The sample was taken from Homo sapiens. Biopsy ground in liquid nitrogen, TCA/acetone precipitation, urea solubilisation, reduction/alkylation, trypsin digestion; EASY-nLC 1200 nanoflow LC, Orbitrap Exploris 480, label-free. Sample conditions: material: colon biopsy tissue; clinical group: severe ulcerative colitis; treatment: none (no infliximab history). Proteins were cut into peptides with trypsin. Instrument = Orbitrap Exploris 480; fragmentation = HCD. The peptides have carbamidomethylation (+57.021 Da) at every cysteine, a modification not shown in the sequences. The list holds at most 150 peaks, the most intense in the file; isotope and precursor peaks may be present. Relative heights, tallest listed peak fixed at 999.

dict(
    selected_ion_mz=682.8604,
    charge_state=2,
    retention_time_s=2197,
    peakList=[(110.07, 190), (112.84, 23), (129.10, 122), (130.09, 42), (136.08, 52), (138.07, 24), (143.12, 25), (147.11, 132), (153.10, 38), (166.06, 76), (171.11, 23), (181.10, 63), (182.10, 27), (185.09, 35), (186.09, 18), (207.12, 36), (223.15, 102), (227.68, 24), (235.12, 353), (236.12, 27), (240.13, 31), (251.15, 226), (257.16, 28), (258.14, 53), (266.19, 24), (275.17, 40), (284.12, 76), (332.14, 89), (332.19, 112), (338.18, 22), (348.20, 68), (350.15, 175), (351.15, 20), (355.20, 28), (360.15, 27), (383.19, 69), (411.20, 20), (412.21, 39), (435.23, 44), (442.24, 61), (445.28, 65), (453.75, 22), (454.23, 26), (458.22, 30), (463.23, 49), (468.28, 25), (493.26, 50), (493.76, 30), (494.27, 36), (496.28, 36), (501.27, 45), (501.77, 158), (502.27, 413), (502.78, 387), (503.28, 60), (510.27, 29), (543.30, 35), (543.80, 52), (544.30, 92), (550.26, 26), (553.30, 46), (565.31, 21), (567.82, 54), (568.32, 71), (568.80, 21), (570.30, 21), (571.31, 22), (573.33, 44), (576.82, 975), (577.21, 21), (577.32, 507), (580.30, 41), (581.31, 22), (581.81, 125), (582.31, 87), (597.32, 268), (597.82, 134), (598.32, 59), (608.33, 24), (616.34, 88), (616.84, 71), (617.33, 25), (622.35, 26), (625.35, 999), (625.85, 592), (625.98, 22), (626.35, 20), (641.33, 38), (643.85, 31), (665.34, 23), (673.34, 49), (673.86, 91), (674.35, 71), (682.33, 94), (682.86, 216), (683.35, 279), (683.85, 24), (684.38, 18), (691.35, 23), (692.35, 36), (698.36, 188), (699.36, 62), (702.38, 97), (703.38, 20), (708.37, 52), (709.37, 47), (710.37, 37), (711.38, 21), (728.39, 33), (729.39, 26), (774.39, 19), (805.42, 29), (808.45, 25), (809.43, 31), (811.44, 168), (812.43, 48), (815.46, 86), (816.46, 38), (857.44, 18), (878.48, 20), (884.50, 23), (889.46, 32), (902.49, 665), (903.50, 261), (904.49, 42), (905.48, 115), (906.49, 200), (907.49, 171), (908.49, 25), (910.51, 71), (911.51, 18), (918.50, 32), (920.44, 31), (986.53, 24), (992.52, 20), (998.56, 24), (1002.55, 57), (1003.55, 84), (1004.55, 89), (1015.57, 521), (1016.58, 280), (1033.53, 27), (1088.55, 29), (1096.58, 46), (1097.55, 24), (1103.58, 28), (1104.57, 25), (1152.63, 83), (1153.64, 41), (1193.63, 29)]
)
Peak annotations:
147.11  y1 +K
275.17  y2 +Q
332.19  y3 +G
445.28  y4 +L
573.33  y5 +Q
702.38  y6 +E
815.46  y7 +L
902.49  y8 +S
1015.57  y9 +L
1152.63  y10 +H
576.82  y10^2
625.35  y11^2 +P
350.15  b3 +DPH
463.23  b4 +L
550.26  b5 +S
920.44  b8 +LEQ
1033.53  b9 +L
129.10  y1-18
130.09  y1-17
257.16  y2-18
258.14  y2-17
998.56  y9-17
567.82  y10-18^2
568.32  y10-17^2
616.34  y11-18^2
332.14  b3-18
185.09  a2
435.23  a4
673.86  parent-18^2
682.86  parent^2
143.12  internal LG-28
171.11  internal LG
186.09  internal GQ
207.12  internal PH-28
223.15  internal HL-28
235.12  internal PH
251.15  internal HL
338.18  internal HLS
348.20  internal PHL
110.07  imm. H
236.12  internal PH 13C
351.15  b3 13C
577.32  y10^2 13C
616.84  y11-18^2 13C
625.85  y11^2 13C
626.35  y11^2 13C2
703.38  y6 13C
903.50  y8 13C
1016.58  y9 13C
Potential peptides:
#1 DPHLSLEQLGQK | 99%
Modifications: none
Precursor mass error: -2.4 ppm
Explained intensity: 57%
Observed mass: 1363.706 Da
Order not shown by the fragments: none